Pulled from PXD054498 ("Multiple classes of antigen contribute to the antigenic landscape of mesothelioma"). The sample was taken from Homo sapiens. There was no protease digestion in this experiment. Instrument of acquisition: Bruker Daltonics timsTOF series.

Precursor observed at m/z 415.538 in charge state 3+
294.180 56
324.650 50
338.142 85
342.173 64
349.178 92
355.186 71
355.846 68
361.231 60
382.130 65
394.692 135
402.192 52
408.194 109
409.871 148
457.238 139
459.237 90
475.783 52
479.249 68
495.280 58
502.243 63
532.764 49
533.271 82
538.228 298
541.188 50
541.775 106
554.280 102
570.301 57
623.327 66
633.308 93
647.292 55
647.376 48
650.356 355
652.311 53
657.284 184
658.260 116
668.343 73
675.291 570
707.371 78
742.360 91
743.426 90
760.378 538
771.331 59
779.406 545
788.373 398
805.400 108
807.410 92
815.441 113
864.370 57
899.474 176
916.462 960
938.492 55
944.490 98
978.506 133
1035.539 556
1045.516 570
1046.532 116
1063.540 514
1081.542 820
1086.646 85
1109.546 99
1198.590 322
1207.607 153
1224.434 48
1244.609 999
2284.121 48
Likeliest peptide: HEDRHIKFY
Match probability: 0.99
Formula: C57H81N17O15 | Theoretical neutral mass: 1243.6098 Da | Explained intensity: 58% | Bond coverage: 8 of 8 | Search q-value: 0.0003 | Residues the ladder does not order: none
Ions assigned:
mz,ion
338.142,b5^2+
382.130,b3
394.692,b6^2+
409.871,precursor-NH3^3+
457.238,y3
538.228,b4
554.280,y8^2+
647.292,a5
657.284,b5-H2O
658.260,b5-NH3
675.291,b5
707.371,y5
760.378,a6
771.331,b6-NH3
788.373,b6
916.462,b7
978.506,y7
1035.539,a8
1045.516,b8-H2O
1046.532,b8-NH3
1063.540,b8
1244.609,precursor